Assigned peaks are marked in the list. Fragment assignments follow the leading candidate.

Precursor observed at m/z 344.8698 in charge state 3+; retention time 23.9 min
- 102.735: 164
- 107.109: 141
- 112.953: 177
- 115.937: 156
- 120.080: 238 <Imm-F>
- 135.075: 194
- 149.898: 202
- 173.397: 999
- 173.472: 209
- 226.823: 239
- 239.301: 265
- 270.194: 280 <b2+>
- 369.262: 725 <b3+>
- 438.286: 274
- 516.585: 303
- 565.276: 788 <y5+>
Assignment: RLVVGGFER (high)
Modifications: none | Precursor error: -0.0 ppm | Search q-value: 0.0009 | Neutral mass: 1031.588 Da | Residues whose order the peaks leave open: R1-L2, G5-R9

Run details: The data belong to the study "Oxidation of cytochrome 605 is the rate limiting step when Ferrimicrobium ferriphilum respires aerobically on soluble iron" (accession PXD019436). The sample material stems from Ferrimicrobium acidiphilum DSM 19497. The sample: run type: fraction series; strain: DSM 19497; material: cells; fraction: basic reverse phase fraction 09. The digesting enzyme was trypsin. Instrument used: Orbitrap Fusion. Fragmentation used: HCD.